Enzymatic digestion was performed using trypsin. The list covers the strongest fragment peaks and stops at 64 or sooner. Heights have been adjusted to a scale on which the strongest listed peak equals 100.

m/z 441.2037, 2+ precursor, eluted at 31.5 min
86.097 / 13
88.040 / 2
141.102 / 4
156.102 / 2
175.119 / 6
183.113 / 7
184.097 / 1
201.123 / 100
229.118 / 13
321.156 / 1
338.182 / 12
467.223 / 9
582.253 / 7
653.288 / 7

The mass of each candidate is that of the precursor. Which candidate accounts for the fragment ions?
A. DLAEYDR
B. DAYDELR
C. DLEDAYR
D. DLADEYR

Answer: D, DLADEYR. Totals of matched b and y ions: 4 for A, 1 for B, 4 for C and 6 for D.

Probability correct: 99%
Identified fragments: 201.12 [a2] | 86.10 [imm(L/I)] | 229.12 [b2] | 338.18 [y2] | 467.22 [y3] | 653.29 [y5] | 582.25 [y4] | 175.12 [y1] | 88.04 [a1] | 321.16 [y2-NH3]